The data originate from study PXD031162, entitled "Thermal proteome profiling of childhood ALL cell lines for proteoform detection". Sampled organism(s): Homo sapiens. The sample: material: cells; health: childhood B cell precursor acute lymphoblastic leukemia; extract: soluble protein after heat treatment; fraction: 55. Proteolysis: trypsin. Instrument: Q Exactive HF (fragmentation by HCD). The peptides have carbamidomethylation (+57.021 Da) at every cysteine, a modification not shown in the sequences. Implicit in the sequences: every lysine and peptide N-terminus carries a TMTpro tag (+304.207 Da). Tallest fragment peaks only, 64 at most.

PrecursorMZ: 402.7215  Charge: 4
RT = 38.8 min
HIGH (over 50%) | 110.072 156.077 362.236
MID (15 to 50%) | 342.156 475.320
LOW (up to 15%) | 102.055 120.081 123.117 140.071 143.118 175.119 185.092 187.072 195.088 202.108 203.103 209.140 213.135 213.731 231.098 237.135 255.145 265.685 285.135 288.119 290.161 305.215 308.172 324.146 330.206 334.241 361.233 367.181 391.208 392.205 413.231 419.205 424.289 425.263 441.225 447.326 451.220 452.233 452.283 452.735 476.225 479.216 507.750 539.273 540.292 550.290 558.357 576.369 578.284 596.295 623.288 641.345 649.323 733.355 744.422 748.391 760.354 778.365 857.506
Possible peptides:
1. GLTEGLHGFHVH: 99%
Mods: only the fixed ones; Calculated monoisotopic mass: 1606.8541 Da; Error: +1.8 ppm; Share of listed intensity explained: 81%; Cleavages seen: 10 of 11; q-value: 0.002; Protein match: Superoxide dismutase [Cu-Zn] (SOD1, P00441); Position in protein: 38-49; Species: Homo sapiens; Precursor neutral mass: 1606.857 Da; Specificity: one end was not made by the enzyme; Order not fixed by the main ion series: G5-L6
Peak identities:
102.055 → immonium E
110.072 → immonium H
120.081 → immonium F
156.077 → y1
187.072 → EG internal
195.088 → HG internal
203.103 → TE-28 internal
231.098 → TE internal
237.135 → y2-18
255.145 → y2
285.135 → FH internal
288.119 → TEG internal
305.215 → cleaved tag
308.172 → GLH internal
334.241 → a1
342.156 → HGF internal
362.236 → b1
367.181 → y6^2
392.205 → y3
441.225 → GFHV internal
447.326 → a2
452.233 → y8^2
452.735 → y8^2 13C
475.320 → b2
479.216 → HGFH internal
507.750 → y9-18^2
539.273 → y4
558.357 → b3-18
576.369 → b3
596.295 → y5
733.355 → y6
744.422 → b5-18
857.506 → b6-18